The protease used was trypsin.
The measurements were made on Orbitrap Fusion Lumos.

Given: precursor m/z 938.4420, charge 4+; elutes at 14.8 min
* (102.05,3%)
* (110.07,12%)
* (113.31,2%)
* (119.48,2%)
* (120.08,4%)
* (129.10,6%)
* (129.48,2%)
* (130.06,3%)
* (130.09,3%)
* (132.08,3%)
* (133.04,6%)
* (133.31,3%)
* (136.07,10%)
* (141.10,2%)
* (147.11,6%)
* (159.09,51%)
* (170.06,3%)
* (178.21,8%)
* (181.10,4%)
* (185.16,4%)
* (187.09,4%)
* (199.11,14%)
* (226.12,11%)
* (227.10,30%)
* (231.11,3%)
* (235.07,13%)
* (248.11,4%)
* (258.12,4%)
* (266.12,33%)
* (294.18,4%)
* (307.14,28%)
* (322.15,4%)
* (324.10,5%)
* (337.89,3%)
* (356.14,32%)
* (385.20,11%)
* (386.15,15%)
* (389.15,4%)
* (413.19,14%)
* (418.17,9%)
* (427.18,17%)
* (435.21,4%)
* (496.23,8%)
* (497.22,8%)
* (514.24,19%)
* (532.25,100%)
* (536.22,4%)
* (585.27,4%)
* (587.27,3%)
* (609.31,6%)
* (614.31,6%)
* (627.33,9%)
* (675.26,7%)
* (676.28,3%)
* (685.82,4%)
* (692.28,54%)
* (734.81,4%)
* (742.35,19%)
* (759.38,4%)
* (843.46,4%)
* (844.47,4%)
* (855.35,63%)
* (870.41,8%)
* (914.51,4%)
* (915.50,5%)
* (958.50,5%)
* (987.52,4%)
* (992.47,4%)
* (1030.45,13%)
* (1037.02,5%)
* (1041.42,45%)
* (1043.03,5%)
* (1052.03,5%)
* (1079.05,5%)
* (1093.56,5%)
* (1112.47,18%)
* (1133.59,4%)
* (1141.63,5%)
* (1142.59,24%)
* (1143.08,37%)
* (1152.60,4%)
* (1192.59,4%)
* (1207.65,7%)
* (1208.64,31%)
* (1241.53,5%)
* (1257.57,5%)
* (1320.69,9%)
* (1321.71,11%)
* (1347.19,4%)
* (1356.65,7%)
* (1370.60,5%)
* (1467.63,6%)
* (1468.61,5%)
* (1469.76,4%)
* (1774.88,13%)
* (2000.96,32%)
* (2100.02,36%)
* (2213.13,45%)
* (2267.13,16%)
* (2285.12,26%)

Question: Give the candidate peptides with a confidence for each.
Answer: AGHFTLDQC(cam)LNLFTRPEVLAPEEAWYC(cam)PQC(cam)K [99%]

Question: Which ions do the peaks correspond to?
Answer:
147.11 → y_1
307.14 → y_2
435.21 → y_3
532.25 → y_4
692.28 → y_5
855.35 → y_6
1041.42 → y_7
1112.47 → y_8
1241.53 → y_9
266.12 → b_3
413.19 → b_4
514.24 → b_5
627.33 → b_6
742.35 → b_7
870.41 → b_8
1030.45 → b_9
1257.57 → b_11
685.82 → b_12^2
759.38 → b_13^2
1774.88 → b_15
2000.96 → b_17
2100.02 → b_18
2213.13 → b_19
1142.59 → b_20^2
129.10 → y_1-18
130.09 → y_1-17
418.17 → y_3-17
258.12 → y_4-17^2
675.26 → y_5-17
248.11 → b_3-18
496.23 → b_5-18
609.31 → b_6-18
992.47 → b_17-17^2
2267.13 → b_20-17
1133.59 → b_20-18^2
385.20 → a_4
199.11 → int PE-28
226.12 → int PQ
227.10 → int PE
324.10 → int YC(cam)
356.14 → int PEE
386.15 → int C(cam)PQ
427.18 → int APEE
102.05 → E immonium
110.07 → H immonium
120.08 → F immonium
133.04 → C(cam) immonium
136.07 → Y immonium
159.09 → W immonium

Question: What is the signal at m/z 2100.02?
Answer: Ion: b_18. m/z: 2100.02. Corresponds to the first 18 residues (AGHFTLDQCLNLFTRPEV), charge 1+.

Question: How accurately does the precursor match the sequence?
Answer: Since the calculated m/z is 938.4430, the error works out to -1.1 ppm.

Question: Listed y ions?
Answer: y1, y2, y3, y4, y5, y6, y7, y8 and y9.

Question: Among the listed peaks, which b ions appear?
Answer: b3, b4, b5, b6, b7, b8, b9, b11, b12, b13, b15, b17, b18, b19 and b20.